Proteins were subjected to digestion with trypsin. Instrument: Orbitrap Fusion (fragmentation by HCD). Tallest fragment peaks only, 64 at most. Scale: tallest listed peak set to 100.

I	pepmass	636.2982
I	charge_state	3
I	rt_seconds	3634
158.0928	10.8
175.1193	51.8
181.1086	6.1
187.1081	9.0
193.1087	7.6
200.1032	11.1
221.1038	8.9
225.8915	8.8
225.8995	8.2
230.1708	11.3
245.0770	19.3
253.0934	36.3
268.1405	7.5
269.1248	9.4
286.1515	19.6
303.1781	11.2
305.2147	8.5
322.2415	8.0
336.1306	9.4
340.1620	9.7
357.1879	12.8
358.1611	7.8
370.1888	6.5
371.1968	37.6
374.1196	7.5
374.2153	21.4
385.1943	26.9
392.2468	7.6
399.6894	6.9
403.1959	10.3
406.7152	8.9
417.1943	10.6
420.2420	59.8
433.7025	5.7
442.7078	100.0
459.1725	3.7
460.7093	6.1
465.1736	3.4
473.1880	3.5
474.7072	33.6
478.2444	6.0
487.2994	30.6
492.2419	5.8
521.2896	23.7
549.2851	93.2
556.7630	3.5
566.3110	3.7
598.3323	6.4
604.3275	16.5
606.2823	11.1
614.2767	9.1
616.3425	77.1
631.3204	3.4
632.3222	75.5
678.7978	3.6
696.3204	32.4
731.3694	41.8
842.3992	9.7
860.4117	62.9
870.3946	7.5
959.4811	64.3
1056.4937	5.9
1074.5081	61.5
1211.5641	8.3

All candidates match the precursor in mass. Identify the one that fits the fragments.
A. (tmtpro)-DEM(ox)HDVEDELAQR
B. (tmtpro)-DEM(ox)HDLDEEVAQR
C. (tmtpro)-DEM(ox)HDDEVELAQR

A: (tmtpro)-DEM(ox)HDVEDELAQR. b and y ion matches: 16 for A, 13 for B and 14 for C.

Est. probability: 0.99
Annotation:
y1-NH3 158.0928
y1 175.1193
int(AQ) 200.1032
int(ED) 245.0770
int(HD) 253.0934
y2-NH3 286.1515
y2 303.1781
whole tag 305.2147
y3-NH3 357.1879
int(DEL) 358.1611
int(EDE) 374.1196
y3 374.2153
a1 392.2468
b4²⁺ 417.1943
b1 420.2420
int(DVED) 459.1725
int(VEDE) 473.1880
b5²⁺ 474.7072
y4 487.2994
a2 521.2896
b2 549.2851
y5-H2O 598.3323
y10²⁺ 606.2823
y5 616.3425
b3-CH4SO 632.3222
b3 696.3204
y6 731.3694
y7-H2O 842.3992
y7 860.4117
y8 959.4811
y9-H2O 1056.4937
y9 1074.5081
y10 1211.5641